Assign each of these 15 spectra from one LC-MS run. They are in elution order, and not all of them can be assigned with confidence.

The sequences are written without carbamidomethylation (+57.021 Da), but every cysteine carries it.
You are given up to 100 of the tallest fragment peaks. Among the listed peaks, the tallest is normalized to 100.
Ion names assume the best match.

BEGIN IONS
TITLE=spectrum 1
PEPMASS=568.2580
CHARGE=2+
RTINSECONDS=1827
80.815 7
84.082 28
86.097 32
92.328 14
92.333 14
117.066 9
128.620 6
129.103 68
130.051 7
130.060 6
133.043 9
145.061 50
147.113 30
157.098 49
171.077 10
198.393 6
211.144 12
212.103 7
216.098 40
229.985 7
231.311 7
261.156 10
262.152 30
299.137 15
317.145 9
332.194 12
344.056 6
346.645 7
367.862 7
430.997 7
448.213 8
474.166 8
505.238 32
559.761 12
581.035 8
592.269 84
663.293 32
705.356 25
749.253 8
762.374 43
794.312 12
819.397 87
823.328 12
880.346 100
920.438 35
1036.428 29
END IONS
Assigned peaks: y1 +K 147.113; y2 +N 261.156; y3 +A 332.194; y6 +SED 663.293; y7 +C 823.328; y8 +G 880.346; y10 +GV 1036.428; b2 +VG 157.098; a2 129.103; imm K-17 84.082; imm C(cam) 133.043
Shortlist:
* VGVGCSEDANK, 0.99
Molecular formula: C44H74N14O19S
Backbone bonds with an ion: 8 of 10
Precursor neutral mass: 1134.501 Da
Likely also present: SGATGGLSGGESR, 2+, precursor 568.27. Ions: b2 145.061; b3 216.098; y2 262.152; b4 317.145; y4 448.213; y5 505.238; y6 592.269; y7 705.356; y8 762.374; y9 819.397

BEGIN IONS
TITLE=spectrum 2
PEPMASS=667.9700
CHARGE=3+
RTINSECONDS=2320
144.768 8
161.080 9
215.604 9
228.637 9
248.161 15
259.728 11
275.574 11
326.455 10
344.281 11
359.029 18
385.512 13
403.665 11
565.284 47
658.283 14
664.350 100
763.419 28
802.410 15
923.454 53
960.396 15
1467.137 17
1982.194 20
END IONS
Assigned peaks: y2 +TK 248.161; y5 +DTT 565.284; y6 +V 664.350; y7 +V 763.419; y8 +C 923.454; b9-18 960.396
Shortlist:
* KEDESSQSSTCVVDTTTK, 0.90
Molecular formula: C78H132N22O37S
Backbone bonds with an ion: 5 of 17
Precursor neutral mass: 2000.888 Da

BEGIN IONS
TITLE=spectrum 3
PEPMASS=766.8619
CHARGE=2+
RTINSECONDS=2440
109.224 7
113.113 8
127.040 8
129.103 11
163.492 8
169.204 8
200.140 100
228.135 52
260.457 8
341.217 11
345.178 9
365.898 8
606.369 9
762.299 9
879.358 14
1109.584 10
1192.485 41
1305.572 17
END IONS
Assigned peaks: y8 879.358; y11 +GQQ 1192.485; y12 +I 1305.572; b2 +NI 228.135; b3 +I 341.217; y1-18 129.103; a2 200.140
Shortlist:
* NIIGQQGDQSCANK, 0.60
Precursor neutral mass: 1531.709 Da

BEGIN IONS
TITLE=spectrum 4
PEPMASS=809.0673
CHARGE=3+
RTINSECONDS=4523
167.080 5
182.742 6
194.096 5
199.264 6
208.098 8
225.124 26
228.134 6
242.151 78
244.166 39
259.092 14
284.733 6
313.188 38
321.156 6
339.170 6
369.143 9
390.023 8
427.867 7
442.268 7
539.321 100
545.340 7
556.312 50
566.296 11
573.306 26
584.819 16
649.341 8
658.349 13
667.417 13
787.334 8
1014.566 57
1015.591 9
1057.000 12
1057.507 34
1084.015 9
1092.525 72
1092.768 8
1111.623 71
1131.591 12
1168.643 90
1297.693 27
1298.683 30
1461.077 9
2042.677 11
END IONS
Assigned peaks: y2 +PK 244.166; y4 +PT 442.268; y5 +P 539.321; y6 +K 667.417; y9 +PSY 1014.566; y10 +P 1111.623; y10^2+ 556.312; y11 +G 1168.643; y11^2+ 584.819; y12 +E 1297.693; y12^2+ 649.341; y19^2+ 1057.000; y20^2+ +A 1092.525; b2 +LQ 242.151; b3 +A 313.188; y20-17^2+ 1084.015; b2-17 225.124; int EE 259.092; int GPPS 339.170; int PPSYK 573.306
Shortlist:
* LQAADEEEELEGPPSYKPPTPK, 0.90
Molecular formula: C107H165N25O39
Backbone bonds with an ion: 10 of 21
Precursor neutral mass: 2424.180 Da

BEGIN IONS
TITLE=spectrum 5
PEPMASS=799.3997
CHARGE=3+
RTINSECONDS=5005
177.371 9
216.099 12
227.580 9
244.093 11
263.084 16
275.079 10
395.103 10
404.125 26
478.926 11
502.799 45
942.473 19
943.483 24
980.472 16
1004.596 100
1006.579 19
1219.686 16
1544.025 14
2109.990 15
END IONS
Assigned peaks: y10 1004.596; y10^2+ 502.799; y12 +SQ 1219.686; b2 +NE 244.093; b3 +C 404.125; a2 216.099
Shortlist:
* NECVSLINCSSQPPLVSHGIGK, 0.60
Precursor neutral mass: 2395.177 Da

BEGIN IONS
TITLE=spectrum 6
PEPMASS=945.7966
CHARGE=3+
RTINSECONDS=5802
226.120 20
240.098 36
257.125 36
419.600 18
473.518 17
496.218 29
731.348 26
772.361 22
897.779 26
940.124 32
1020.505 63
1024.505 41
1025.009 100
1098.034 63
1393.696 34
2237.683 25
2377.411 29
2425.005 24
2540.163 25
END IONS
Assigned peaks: y10 1020.505; y19^2+ 1024.505; y20^2+ +F 1098.034; b2 +QQ 257.125; b2-17 240.098; b4-17 496.218; parent-17^3+ 940.124; int PQ 226.120; y19^2+ isotope 1025.009
Shortlist:
* QQQQQFPSLDDKPQFPGASAEFVDK, 0.60
Precursor neutral mass: 2834.368 Da

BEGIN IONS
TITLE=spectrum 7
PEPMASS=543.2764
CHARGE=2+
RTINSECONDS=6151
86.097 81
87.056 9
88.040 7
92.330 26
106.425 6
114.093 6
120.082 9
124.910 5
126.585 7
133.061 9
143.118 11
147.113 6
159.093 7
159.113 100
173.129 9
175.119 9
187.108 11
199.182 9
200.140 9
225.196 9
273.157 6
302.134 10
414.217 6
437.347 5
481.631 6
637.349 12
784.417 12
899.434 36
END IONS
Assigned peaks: y1 +R 175.119; y4 +YWL 637.349; y5 +F 784.417; y6 +D 899.434; b2 +SV 187.108; b3 +D 302.134; a2 159.113; imm L/I 86.097; imm D 88.040; imm F 120.082; imm W 159.093
Shortlist:
* SVDFYWLR, 0.99
Molecular formula: C53H72N12O13
Backbone bonds with an ion: 4 of 7
Precursor neutral mass: 1084.538 Da

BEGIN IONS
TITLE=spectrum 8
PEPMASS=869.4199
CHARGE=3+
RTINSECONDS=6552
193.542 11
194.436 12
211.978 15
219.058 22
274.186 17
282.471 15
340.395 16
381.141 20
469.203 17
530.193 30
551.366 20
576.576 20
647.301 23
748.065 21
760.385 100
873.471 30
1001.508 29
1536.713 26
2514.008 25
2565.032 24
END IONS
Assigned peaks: y2 +VR 274.186; y5 +DEE 647.301; y6 +I 760.385; y7 +L 873.471; b5 530.193; b4-18 381.141
Shortlist:
* (-17.03)-QGETMVEKPYSEATAQLIDEEVR, 0.90
Molecular formula: C111H176N28O42S
Backbone bonds with an ion: 5 of 22
Precursor neutral mass: 2605.238 Da

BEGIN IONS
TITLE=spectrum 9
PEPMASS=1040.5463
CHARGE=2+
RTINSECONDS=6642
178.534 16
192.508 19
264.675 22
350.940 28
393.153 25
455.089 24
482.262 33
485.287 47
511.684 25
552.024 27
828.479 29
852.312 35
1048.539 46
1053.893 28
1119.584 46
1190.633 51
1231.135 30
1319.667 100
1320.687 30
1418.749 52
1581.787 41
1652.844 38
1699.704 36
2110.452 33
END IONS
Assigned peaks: y4 485.287; y7 +LTE 828.479; y9 +GY 1048.539; y10 +A 1119.584; y11 +A 1190.633; y12 +E 1319.667; y13 +V 1418.749; y14 +Y 1581.787; y15 +A 1652.844; b5-17 482.262
Shortlist:
* QVSLAYVEAAGYLTEPVNR, 0.90
Molecular formula: C93H146N24O30
Backbone bonds with an ion: 9 of 18
Precursor neutral mass: 2079.078 Da

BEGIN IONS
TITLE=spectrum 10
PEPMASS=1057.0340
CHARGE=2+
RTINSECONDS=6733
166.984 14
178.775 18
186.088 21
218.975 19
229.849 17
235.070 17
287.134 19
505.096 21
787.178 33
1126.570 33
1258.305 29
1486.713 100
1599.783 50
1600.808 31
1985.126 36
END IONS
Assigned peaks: y10 1126.570; y13 +CTV 1486.713; y14 +L 1599.783; b2 +GQ 186.088; b3 +T 287.134
Shortlist:
* GQTQVLCTVTFDSLESSIK, 0.90
Molecular formula: C90H149N23O33S
Backbone bonds with an ion: 5 of 18
Precursor neutral mass: 2112.053 Da

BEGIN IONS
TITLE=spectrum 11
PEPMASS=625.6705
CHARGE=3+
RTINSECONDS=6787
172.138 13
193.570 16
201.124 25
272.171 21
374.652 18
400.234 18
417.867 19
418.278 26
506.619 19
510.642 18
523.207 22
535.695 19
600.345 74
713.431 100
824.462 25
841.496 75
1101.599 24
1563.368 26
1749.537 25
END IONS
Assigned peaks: y2 +PR 272.171; y3 +Q 400.234; y5 +TV 600.345; y6 +L 713.431; y7 +Q 841.496; y7-17 824.462; int TV 201.124
Shortlist:
* FASDLLQCVQLTVQPR, 0.90
Molecular formula: C82H135N23O25S
Backbone bonds with an ion: 5 of 15
Precursor neutral mass: 1873.990 Da

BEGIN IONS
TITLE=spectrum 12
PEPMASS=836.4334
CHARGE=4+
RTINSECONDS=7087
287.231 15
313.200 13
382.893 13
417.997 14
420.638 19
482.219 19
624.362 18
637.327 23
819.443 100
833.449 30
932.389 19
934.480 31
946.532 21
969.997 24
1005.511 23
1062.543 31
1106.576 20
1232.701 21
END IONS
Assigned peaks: y15^2+ 819.443; y17^2+ +DD 934.480; y18^2+ +A 969.997; y19^2+ +A 1005.511; y20^2+ +N 1062.543; b6 637.327; b8 +PV 833.449; b9 +L 946.532; b10 +C 1106.576
Shortlist:
* VDAIHTPVLCLNAADDPFSPVHAFPLQAAQK, 0.90
Molecular formula: C151H232N40O44S
Backbone bonds with an ion: 9 of 30
Precursor neutral mass: 3341.704 Da

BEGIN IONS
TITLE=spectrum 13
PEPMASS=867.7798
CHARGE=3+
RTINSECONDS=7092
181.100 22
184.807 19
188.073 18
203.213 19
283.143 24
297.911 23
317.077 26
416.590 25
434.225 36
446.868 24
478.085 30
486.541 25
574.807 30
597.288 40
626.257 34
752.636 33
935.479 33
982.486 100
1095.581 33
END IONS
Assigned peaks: y4 434.225; y5 +Y 597.288; y9 982.486; y10 +I 1095.581
Shortlist:
* GEKPVIENLSEFYINSAIYGETK, 0.60
Precursor neutral mass: 2600.318 Da

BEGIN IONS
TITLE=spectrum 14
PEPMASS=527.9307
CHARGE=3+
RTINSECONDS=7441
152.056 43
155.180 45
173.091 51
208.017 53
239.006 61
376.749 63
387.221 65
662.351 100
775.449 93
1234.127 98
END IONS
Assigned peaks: y6 662.351; y7 +L 775.449; b2 +TA 173.091
Shortlist:
* TAMSVMADLGDLMVK, 0.60
Precursor neutral mass: 1580.770 Da

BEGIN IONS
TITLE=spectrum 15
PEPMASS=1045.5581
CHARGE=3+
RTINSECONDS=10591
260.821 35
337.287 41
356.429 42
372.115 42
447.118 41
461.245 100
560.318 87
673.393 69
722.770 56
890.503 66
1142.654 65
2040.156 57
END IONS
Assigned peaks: y5 461.245; y6 +V 560.318; y7 +L 673.393; y11 1142.654; b9 890.503
Shortlist:
* VPGPVQQALQSAEMSLDQIEQVILVGGATR, 0.60
Precursor neutral mass: 3133.652 Da

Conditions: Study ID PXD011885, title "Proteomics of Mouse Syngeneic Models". Taxon: Mus musculus. Proteolysis: trypsin. Mass spectrometer: Q Exactive. Fragmentation method: HCD.